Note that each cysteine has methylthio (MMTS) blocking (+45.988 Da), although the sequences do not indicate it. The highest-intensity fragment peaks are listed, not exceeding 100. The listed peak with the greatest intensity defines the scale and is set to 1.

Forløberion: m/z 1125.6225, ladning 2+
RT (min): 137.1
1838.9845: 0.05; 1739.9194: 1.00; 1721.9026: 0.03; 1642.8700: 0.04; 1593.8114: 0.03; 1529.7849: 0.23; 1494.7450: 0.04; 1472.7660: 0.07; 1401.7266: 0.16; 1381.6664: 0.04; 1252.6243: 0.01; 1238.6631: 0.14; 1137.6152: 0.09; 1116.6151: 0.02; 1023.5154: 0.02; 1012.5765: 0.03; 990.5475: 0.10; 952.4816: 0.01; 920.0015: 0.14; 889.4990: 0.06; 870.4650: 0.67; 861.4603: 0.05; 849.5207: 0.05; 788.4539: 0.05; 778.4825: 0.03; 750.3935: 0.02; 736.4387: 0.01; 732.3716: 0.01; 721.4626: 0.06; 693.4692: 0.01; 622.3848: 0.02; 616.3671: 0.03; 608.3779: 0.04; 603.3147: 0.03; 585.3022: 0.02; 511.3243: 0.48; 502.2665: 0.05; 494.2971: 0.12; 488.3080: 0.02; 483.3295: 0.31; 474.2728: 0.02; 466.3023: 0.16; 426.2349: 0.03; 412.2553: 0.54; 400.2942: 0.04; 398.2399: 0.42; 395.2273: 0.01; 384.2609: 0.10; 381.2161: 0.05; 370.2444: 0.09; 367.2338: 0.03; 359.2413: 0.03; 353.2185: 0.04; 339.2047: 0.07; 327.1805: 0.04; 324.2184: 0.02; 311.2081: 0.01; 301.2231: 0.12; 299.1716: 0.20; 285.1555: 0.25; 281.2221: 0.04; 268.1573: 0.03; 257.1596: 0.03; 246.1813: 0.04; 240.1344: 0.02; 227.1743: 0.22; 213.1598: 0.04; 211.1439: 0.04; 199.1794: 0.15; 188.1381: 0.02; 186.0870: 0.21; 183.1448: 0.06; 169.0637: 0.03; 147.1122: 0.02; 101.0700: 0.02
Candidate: LIGQVPIGAYTFTTATQEIVK - high, 99%
Mods: none
Formula: C104H168N24O31
Monoisotopic mass: 2249.2307 Da
Explained intensity: 85%
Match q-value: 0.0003
Protein match: Venom allergen/ancylostoma secreted protein-like 1 isoform 2 (G4XWW4)
Residues: 357-377
Taxon: Heligmosomoides polygyrus
Neutral mass: 2249.230 Da
Residues whose order the peaks leave open: G3-Q4, A15-T16, E18-I19
Annotation: [(1739.9194, "y16"), (870.4650, "y16++"), (412.2553, "b4"), (511.3243, "b5"), (398.2399, "internal IGQV"), (483.3295, "a5"), (285.1555, "internal GQV"), (1529.7849, "y14"), (227.1743, "b2"), (186.0870, "internal GQ"), (299.1716, "internal IGQ"), (1401.7266, "y12"), (199.1794, "a2"), (920.0015, "y17++"), (1238.6631, "y11"), (494.2971, "b5-NH3"), (384.2609, "a4"), (990.5475, "y9"), (1137.6152, "y10"), (1472.7660, "y13"), (339.2047, "internal PIGA"), (889.4990, "y8"), (721.4626, "b7"), (788.4539, "y7"), (1838.9845, "y17"), (861.4603, "y16-H2O++"), (849.5207, "b9"), (502.2665, "internal PIGAY"), (1642.8700, "y15"), (608.3779, "b6"), (213.1598, "internal IV"), (246.1813, "y2"), (211.1439, "internal PI"), (1721.9026, "y16-H2O"), (367.2338, "internal VPIG"), (616.3671, "y5"), (778.4825, "b8"), (1012.5765, "b10"), (603.3147, "internal PIGAYT"), (147.1122, "y1"), (488.3080, "y4"), (101.0700, "imm(Q)"), (1116.6151, "prec-H2O++"), (395.2273, "b4-NH3"), (693.4692, "a7")]

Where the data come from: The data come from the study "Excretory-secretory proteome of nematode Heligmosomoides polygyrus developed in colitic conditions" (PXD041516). The sample derives from Heligmosomoides polygyrus bakeri. Sample details: material: excretory-secretory products; time: L4 stage (6 days post infection). Enzyme: trypsin. Analysis was carried out on LTQ Orbitrap Elite.